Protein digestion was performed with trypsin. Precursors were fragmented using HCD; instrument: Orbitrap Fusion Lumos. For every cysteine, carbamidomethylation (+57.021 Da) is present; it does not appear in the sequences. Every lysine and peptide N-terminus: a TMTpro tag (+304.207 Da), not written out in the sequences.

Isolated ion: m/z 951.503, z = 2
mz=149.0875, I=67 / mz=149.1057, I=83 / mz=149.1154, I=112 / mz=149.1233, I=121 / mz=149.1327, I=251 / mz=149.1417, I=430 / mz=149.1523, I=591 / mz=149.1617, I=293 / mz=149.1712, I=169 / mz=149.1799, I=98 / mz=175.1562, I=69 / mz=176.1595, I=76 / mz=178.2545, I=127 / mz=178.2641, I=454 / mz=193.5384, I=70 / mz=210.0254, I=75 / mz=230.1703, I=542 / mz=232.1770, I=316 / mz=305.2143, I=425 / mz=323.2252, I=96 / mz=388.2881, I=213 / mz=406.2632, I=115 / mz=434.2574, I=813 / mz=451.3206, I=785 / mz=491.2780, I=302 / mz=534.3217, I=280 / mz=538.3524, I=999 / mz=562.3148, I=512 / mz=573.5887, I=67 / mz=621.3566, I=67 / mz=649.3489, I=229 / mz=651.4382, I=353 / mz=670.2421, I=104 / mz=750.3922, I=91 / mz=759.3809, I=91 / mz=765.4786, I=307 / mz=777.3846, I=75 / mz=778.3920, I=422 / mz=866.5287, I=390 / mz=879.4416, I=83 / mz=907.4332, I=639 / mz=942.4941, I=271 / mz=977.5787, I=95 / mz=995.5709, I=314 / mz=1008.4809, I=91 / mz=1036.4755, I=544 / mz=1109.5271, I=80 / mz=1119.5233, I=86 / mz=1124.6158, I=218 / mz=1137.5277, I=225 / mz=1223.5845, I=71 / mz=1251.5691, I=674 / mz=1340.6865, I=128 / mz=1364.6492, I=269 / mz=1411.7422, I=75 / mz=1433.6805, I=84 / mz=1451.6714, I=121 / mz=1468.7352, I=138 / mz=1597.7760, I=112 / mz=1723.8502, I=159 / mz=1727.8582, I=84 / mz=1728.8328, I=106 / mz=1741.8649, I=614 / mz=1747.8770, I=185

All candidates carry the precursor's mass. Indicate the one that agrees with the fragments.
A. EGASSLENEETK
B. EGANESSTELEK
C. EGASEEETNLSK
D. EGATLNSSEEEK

Chosen: C (EGASEEETNLSK). Match counts for b and y ions: 9 for A, 8 for B, 20 for C and 8 for D.

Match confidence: high
Peak identities:
305.2143,tag ion
406.2632,a1+
434.2574,b1+
451.3206,y1+
491.2780,b2+
534.3217,a3+
538.3524,y2+
562.3148,b3+
621.3566,a4+
649.3489,b4+
651.4382,y3+
750.3922,a5+
765.4786,y4+
778.3920,b5+
866.5287,y5+
879.4416,a6+
907.4332,b6+
942.4941,precursor-H2O++
995.5709,y6+
1008.4809,a7+
1036.4755,b7+
1109.5271,a8+
1119.5233,b8-H2O+
1124.6158,y7+
1137.5277,b8+
1251.5691,b9+
1340.6865,y9+
1364.6492,b10+
1433.6805,b11-H2O+
1451.6714,b11+
1468.7352,y11+